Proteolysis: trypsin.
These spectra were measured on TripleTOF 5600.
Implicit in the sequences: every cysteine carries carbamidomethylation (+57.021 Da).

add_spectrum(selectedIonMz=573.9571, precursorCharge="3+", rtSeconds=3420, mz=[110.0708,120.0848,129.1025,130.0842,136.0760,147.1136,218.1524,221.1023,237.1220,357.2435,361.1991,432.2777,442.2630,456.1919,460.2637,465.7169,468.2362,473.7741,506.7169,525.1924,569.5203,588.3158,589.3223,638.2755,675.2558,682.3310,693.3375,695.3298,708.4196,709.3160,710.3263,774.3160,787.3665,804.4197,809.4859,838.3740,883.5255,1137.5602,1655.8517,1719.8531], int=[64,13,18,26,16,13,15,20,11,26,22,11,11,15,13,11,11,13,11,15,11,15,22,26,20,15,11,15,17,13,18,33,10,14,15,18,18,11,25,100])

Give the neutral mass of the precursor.
It comes to 1718.849 Da, via (m/z − 1.00728) × 3.

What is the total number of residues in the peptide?
15 residues.

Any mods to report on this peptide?
Yes, this peptide has oxidation on M2.

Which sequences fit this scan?
HM[+15.9949]EGFGVHTYTLIAK - confident, 98%

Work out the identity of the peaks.
y1 (147.11); y2 (218.15); y6 (708.42); y7 (809.49); y8^2 (473.77); b6 (675.26); b7 (774.32); b8^2 (456.19); b9^2 (506.72); b12^2 (695.33); b14^2 (787.37); y1-H2O (129.10); y1-NH3 (130.08); b2-CH4SO (221.10); b7-CH4SO (710.33); parent (1719.85); imm(H) (110.07); imm(Y) (136.08)